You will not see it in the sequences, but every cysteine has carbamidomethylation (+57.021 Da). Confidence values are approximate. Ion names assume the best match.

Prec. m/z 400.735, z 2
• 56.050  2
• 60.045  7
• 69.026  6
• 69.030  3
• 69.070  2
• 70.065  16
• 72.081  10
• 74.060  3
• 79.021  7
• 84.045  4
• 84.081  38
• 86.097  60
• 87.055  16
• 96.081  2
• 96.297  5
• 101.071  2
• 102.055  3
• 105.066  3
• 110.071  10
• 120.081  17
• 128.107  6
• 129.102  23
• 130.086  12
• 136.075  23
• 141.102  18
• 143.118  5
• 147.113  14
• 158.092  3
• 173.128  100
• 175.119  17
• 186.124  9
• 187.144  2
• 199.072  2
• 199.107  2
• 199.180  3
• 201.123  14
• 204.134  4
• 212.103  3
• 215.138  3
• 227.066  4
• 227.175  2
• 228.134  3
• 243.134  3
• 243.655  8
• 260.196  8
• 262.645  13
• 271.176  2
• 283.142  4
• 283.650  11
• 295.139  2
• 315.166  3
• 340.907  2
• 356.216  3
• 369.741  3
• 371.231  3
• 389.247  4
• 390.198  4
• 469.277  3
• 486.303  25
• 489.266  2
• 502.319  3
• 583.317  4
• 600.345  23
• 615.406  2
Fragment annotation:
* 175.12 = y1
* 389.25 = y3
* 486.30 = y4
* 243.66 = y4^2
* 600.35 = y5
* 201.12 = b2
* 315.17 = b3
* 158.09 = y1-17
* 271.18 = y2-17
* 469.28 = y4-17
* 583.32 = y5-17
* 60.05 = a1
* 173.13 = a2
* 187.14 = int. TI-28
* 199.11 = int. PT
* 212.10 = int. NP
* 215.14 = int. TI
* 228.13 = int. IN
* 70.07 = imm. P
* 74.06 = imm. T
* 86.10 = imm. L/I
* 87.06 = imm. N
Possible identities:
1. SINPTIR - 98%
Chemical formula: C34H61N11O11 | From protein: L-threonine dehydratase catabolic TdcB (tdcB, P0AGF8) | Stretches of unproven order: S1-I2, T5-I6

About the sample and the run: The sample derives from Escherichia coli. Protein cleavage by trypsin. The measurements used Q Exactive as the mass spectrometer and HCD for fragmentation.